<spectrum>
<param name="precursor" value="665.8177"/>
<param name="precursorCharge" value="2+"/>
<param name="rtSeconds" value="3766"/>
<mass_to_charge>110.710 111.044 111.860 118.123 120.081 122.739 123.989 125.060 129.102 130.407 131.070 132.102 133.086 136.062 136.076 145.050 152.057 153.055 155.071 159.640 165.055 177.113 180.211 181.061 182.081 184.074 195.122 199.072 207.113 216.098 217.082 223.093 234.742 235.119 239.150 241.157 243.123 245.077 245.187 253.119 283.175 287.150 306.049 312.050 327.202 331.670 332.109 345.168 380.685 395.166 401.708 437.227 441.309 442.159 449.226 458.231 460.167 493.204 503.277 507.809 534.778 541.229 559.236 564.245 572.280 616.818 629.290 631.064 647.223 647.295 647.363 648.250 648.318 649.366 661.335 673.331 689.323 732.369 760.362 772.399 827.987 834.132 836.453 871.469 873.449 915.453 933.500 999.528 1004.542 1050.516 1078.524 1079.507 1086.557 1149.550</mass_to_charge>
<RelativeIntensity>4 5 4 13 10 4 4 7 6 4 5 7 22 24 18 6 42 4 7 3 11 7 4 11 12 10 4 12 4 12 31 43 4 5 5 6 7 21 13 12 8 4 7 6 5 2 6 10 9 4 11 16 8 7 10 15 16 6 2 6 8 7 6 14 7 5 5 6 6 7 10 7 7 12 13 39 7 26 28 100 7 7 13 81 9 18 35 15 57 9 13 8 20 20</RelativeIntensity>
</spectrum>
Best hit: DESQVVTRYAY
Confidence: firm
Other contenders: -
PTMs: none
Molecular formula: C58H87N15O21
Calculated mass: 1329.6201 Da
Mass error: +0.6 ppm
Share of listed intensity explained: 41%
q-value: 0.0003
Source protein: Ubiquitin carboxyl-terminal hydrolase 19 (USP19, O94966)
Residues whose order the peaks leave open: D1-E2
What each peak is: 136.08 immonium Y; 182.08 y1+; 217.08 a2+; 245.08 b2+; 253.12 y2+; 327.20 internal QVV; 332.11 b3+; 442.16 b4-H2O+; 449.23 b8-H2O++; 458.23 b8++; 460.17 b4+; 534.78 y9-H2O++; 541.23 b5-H2O+; 559.24 b5+; 572.28 y4+; 673.33 y5+; 772.40 y6+; 871.47 y7+; 915.45 b8+; 999.53 y8+; 1050.52 a9+; 1078.52 b9+; 1086.56 y9+; 1149.55 b10+

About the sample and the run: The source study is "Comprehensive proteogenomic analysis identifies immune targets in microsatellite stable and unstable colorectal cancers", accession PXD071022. The sample was sourced from Homo sapiens. Sample conditions: material: primary tumor tissue (rectum); clinical group: rectum adenocarcinoma; extract: HLA class I peptides (W6/32 immunoprecipitation). Sample preparation did not include digestion with a protease. MS instrument: Orbitrap Ascend.